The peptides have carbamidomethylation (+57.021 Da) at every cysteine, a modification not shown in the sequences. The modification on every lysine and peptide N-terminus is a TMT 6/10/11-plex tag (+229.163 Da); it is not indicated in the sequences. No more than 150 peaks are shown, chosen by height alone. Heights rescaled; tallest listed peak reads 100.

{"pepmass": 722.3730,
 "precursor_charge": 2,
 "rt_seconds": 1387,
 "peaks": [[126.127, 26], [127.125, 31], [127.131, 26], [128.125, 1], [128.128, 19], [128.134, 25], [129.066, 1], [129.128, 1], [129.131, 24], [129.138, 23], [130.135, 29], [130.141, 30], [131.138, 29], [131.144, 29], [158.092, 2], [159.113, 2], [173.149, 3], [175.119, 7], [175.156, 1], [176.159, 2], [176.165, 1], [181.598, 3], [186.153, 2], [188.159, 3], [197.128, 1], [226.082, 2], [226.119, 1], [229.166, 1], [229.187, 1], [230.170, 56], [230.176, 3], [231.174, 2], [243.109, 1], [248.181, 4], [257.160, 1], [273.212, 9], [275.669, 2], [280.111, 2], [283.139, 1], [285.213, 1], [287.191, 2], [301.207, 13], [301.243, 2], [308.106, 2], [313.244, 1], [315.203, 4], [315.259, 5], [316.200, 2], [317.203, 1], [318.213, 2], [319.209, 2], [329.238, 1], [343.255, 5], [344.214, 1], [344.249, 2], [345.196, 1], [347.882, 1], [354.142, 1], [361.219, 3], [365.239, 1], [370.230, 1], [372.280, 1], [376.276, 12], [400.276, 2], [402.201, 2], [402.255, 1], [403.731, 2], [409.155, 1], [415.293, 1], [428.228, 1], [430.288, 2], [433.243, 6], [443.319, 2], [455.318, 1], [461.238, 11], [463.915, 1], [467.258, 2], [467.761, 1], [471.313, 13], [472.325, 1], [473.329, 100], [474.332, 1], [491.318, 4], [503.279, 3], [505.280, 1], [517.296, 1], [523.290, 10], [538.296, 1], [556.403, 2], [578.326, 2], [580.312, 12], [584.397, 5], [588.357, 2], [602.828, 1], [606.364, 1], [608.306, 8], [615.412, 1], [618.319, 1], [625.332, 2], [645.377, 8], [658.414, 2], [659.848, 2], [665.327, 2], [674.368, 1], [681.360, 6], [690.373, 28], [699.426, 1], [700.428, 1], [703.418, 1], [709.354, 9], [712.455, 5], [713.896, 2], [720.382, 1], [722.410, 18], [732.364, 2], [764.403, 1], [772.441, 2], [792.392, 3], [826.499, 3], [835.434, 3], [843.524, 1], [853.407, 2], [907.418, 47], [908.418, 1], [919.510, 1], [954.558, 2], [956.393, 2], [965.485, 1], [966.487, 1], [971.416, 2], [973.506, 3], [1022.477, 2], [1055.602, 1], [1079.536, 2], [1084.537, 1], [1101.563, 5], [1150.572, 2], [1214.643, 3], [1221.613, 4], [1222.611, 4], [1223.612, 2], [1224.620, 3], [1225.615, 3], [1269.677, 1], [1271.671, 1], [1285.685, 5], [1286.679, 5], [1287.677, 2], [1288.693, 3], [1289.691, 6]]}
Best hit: ACFTM[Oxidation]DPK
Estimated probability: 99%
Theoretical neutral mass: 1442.7304 Da
Intensity explained: 69%
Bond coverage: 7 of 7
Stretches of unproven order: none
What each peak is: 473.329 (y2+) | 230.170 (tag ion) | 907.418 (b6-CH4SO+) | 127.125 (reporter) | 130.141 (reporter) | 131.144 (reporter) | 131.138 (reporter) | 130.135 (reporter) | 690.373 (prec-CH4SO++) | 126.127 (reporter) | 127.131 (reporter) | 128.134 (reporter) | 129.131 (reporter) | 129.138 (reporter) | 128.128 (reporter) | 301.207 (b1+) | 376.276 (y1+) | 580.312 (a3+) | 461.238 (b2+) | 273.212 (a1+) | 709.354 (b4+) | 608.306 (b3+) | 681.360 (a4+) | 433.243 (a2+) | 792.392 (b5-CH4SO+) | 772.441 (y5-CH4SO+) | 971.416 (b6+) | 231.174 (tag ion isotope) | 1079.536 (y7-CH4SO+) | 588.357 (y3+) | 455.318 (y2-H2O+) | 129.128 (reporter) | 409.155 (internal-CFT) | 908.418 (b6-CH4SO+ isotope) | 128.125 (reporter) | 474.332 (y2+ isotope) | 919.510 (y6-CH4SO+)
Probable co-eluting peptide: LQLQNQESVR/2 at m/z 722.41, with 175.119 (y1+) | 361.219 (y3+) | 471.313 (b2+) | 584.397 (b3+) | 618.319 (y5+) | 712.455 (b4+) | 732.364 (y6+) | 826.499 (b5+) | 954.558 (b6+) | 973.506 (y8+) | 1101.563 (y9+)

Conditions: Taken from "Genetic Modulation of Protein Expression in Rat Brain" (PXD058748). Material from Rattus norvegicus was analysed. The sample: material: whole brain. Cleavage enzyme: trypsin. Fragmentation was carried out by HCD, with Orbitrap Fusion as the instrument.